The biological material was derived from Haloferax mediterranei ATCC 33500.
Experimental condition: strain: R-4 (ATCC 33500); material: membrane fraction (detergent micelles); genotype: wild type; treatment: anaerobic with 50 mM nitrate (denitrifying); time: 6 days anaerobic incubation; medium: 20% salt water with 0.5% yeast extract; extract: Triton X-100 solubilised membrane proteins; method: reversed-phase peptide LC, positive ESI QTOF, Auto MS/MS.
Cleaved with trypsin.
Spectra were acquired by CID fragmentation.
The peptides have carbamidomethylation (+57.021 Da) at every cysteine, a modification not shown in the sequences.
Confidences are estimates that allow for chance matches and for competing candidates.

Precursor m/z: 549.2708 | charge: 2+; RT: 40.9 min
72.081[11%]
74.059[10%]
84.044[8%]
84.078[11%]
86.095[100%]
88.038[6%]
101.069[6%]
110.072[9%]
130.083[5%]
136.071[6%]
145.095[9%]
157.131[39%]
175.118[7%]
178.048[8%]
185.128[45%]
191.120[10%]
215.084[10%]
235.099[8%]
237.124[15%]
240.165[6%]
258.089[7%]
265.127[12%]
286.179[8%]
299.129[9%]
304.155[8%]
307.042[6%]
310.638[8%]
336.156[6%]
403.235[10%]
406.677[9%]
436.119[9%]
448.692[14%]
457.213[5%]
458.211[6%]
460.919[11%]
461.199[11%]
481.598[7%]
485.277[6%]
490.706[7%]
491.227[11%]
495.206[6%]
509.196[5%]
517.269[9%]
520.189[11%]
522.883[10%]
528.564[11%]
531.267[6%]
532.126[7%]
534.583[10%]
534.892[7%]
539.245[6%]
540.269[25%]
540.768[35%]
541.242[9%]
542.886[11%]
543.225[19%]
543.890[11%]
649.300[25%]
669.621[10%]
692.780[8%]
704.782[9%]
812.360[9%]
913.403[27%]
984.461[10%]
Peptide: LATYDMVER - 0.99
Modified residues: none
Formula: C47H76N12O16S
Error: +4.3 ppm
Intensity explained: 47%
Bonds covered: 6 of 8
Protein: tRNA pseudouridine synthase Pus10 (pus10, I3R6A4)
Residues: 288-296
Protein's organism: Haloferax mediterranei
Order taken from the database: D5-M6, V7-E8
Interpreted peaks:
86.095 → imm(L/I)
185.128 → b2
157.131 → a2
913.403 → y7
540.269 → prec-H2O^2+
649.300 → y5
448.692 → y7-NH3^2+
72.081 → imm(V)
74.059 → imm(T)
403.235 → y3
984.461 → y8
812.360 → y6
406.677 → y6^2+
84.044 → imm(E-H2O)
286.179 → b3
175.118 → y1
336.156 → int. ATY
88.038 → imm(D)
457.213 → y7^2+